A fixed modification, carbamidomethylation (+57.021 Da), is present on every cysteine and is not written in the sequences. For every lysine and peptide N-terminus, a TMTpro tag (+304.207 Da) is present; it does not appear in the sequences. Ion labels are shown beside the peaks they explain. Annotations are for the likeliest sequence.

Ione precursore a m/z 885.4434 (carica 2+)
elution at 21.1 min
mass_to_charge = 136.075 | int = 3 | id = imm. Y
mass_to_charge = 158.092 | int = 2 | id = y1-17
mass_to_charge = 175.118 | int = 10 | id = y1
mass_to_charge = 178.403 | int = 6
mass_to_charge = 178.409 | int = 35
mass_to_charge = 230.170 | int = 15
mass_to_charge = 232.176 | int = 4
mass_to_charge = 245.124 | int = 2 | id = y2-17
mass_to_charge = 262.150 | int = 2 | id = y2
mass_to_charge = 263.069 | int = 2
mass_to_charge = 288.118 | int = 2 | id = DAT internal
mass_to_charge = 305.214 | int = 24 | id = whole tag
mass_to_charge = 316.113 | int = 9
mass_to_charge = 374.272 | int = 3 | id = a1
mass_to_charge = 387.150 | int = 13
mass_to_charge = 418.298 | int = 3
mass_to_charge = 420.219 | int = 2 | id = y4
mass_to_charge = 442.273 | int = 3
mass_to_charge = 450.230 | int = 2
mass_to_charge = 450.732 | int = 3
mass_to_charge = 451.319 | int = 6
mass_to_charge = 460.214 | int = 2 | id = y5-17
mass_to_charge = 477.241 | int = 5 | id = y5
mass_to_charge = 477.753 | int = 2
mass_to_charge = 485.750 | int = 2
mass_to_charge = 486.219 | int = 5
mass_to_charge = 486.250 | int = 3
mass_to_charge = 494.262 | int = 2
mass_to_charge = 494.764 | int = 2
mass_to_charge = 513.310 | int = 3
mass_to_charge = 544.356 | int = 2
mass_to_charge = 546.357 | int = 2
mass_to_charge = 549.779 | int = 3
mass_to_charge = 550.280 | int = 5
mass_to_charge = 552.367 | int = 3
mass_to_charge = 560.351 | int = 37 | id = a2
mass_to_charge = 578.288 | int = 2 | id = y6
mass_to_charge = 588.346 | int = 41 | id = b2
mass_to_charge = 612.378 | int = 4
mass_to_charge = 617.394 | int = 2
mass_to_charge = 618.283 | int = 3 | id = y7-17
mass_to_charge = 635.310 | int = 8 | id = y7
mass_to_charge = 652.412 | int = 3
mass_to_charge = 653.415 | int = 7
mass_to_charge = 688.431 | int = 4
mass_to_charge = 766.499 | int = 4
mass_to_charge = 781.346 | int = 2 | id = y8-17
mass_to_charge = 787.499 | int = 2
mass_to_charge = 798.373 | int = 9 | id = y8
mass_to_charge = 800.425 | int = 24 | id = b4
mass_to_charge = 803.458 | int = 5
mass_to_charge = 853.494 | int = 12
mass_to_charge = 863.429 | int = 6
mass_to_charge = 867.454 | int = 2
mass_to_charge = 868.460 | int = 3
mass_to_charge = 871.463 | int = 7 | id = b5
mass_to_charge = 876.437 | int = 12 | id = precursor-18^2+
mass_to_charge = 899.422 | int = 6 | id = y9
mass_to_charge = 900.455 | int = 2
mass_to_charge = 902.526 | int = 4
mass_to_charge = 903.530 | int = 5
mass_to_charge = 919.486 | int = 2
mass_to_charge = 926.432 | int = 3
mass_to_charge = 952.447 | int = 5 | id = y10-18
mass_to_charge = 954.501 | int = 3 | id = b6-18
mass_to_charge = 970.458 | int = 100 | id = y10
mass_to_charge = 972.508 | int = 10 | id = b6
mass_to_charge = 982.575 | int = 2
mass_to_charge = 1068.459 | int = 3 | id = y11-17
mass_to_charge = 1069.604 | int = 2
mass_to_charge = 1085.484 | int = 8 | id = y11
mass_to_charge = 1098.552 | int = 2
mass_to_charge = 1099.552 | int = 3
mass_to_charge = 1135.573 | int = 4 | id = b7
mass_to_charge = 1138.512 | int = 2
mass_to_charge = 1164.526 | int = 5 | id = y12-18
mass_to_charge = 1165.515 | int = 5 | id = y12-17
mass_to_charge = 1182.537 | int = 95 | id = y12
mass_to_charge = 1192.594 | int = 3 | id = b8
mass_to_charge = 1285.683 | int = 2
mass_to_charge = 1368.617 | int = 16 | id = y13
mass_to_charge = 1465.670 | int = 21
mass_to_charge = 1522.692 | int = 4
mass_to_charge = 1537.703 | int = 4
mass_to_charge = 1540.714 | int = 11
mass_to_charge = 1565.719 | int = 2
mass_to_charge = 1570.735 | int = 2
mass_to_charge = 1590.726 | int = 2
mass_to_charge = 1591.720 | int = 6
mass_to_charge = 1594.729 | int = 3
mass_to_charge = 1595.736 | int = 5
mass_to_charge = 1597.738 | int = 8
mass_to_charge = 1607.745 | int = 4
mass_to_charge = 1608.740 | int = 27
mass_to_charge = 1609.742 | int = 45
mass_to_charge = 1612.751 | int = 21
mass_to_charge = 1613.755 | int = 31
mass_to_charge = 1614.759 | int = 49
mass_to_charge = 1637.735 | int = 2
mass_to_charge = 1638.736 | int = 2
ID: PWPDATYGTGSASR
Conf.: 99%
Chemical formula: C72[13C]7H117N19[15N]2O25
Calculated monoisotopic mass: 1768.8705 Da
Precursor error: +1.0 ppm
Backbone bonds with an ion: 12 of 13
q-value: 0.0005
Species: Homo sapiens
Order not fixed by the main ion series: S11-A12

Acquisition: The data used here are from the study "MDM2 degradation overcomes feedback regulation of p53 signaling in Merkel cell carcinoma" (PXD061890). The sample derives from Homo sapiens. Proteolytic enzyme: trypsin. Acquired on Orbitrap Fusion Lumos with HCD.